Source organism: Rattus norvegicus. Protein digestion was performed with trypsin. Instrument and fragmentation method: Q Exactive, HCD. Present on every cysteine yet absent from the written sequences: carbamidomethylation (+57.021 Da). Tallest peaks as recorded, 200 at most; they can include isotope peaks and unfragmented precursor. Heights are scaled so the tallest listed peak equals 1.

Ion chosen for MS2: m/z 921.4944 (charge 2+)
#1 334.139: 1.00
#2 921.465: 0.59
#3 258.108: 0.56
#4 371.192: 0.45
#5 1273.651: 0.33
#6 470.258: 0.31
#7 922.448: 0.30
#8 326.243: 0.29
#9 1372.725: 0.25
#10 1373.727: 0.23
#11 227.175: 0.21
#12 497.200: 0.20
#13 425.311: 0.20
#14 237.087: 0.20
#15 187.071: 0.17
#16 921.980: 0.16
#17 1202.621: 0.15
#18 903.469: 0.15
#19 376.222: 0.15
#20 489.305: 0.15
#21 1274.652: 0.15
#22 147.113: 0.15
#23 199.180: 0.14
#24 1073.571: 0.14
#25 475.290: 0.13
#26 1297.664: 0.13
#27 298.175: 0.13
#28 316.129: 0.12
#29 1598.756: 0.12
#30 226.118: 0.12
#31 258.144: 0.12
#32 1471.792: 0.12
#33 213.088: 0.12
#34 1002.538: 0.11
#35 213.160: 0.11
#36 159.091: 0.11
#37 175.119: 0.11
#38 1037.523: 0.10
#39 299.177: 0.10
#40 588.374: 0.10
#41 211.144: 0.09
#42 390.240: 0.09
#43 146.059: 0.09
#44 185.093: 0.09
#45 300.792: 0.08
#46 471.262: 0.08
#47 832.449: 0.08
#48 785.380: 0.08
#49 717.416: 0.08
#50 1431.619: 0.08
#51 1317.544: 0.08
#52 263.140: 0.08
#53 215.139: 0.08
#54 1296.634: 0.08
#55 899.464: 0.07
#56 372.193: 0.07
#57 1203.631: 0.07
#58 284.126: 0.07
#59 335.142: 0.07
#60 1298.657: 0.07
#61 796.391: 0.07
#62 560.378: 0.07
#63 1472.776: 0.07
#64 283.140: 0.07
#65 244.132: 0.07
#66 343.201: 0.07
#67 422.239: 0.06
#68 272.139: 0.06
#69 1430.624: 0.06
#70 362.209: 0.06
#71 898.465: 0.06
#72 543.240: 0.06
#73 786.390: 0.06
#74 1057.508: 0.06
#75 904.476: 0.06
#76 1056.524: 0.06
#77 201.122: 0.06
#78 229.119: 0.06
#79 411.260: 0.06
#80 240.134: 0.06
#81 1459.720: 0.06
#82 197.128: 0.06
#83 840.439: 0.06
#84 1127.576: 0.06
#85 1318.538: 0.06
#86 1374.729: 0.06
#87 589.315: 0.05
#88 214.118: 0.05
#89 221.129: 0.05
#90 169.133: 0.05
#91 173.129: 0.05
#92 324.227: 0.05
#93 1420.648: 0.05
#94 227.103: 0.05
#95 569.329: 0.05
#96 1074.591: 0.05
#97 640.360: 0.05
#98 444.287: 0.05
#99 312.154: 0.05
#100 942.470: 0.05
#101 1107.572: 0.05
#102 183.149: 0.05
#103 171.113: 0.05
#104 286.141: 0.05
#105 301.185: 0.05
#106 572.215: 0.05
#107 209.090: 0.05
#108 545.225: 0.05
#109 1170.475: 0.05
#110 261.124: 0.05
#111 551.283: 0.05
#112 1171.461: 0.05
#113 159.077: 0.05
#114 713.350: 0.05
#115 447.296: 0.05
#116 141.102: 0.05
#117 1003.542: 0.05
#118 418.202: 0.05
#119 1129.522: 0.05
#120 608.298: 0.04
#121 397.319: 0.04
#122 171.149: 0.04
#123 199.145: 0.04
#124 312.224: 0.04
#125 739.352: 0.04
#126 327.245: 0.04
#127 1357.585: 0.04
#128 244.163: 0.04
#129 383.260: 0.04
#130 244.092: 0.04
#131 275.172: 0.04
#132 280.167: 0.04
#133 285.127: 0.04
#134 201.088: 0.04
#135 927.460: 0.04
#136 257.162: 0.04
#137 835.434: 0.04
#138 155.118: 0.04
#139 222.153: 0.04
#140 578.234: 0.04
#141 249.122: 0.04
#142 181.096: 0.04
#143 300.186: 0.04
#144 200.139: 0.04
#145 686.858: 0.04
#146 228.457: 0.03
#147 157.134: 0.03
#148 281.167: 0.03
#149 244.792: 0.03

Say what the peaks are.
{"147.113": "y1 +K", "589.315": "y5", "717.416": "y6 +K", "832.449": "y7 +D", "903.469": "y8 +A", "1002.538": "y9 +V", "1073.571": "y10 +A", "1202.621": "y11 +E", "1273.651": "y12 +A", "1372.725": "y13 +V", "686.858": "y13²⁺", "1471.792": "y14 +V", "187.071": "b2 +DA", "258.108": "b3 +A", "371.192": "b4 +L", "470.258": "b5 +V", "569.329": "b6 +V", "640.360": "b7 +A", "840.439": "b9 +EA", "258.144": "y2-H2O", "1107.572": "b12-H2O", "159.077": "a2", "312.224": "internal-LVV", "372.193": "b4 iso1", "471.262": "b5 iso1", "904.476": "y8 iso1", "1003.542": "y9 iso1", "1203.631": "y11 iso1", "1274.652": "y12 iso1", "1373.727": "y13 iso1", "1374.729": "y13 iso2"}

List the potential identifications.
1. DAALVVAEAVADKAELEK	99%

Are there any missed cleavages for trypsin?
Missed after K13; count 1.